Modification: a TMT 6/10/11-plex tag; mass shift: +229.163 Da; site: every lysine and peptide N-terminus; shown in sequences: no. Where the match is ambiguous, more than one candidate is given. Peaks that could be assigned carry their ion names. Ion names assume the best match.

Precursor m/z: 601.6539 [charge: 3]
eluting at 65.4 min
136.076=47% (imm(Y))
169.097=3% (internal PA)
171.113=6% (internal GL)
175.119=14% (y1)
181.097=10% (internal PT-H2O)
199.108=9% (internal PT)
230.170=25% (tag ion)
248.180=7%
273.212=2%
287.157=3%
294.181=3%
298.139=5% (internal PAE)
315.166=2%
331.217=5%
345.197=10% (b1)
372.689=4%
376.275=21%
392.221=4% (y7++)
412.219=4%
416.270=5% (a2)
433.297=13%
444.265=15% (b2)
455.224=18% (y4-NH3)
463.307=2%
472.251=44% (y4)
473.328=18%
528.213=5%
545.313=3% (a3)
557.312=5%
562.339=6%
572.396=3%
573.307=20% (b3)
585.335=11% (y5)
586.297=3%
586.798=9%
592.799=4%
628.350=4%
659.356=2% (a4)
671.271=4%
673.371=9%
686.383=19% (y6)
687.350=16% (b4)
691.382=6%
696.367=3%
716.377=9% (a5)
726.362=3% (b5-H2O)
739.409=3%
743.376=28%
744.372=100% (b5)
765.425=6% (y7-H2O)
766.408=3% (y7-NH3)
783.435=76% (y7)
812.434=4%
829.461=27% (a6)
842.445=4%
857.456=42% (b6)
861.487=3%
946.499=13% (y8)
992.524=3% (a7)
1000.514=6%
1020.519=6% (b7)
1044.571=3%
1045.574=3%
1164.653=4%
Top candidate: DVENGLYPTIPAER
Chance of being right: 99%
PTMs: only the fixed ones; Molecular formula: C77[13C]4H128N19[15N]O26; Calculated mass: 1801.9413 Da; Explained intensity: 74%; Backbone bonds with an ion: 11 of 13; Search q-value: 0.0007; From protein: Rhomboid-4 (rho-4, Q9VYW6); Position in protein: 25-38; Protein's organism: Drosophila melanogaster; Observed mass: 1801.940 Da

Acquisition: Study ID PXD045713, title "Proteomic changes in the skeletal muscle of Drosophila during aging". Biological source: Drosophila melanogaster. Experimental condition: run type: fraction series; strain: w1118; material: thorax (skeletal muscle), male; mixed conditions: age 1 week and 8 weeks; fraction: 7. Protease for the digest: trypsin. Instrument: Orbitrap Fusion (fragmentation by HCD).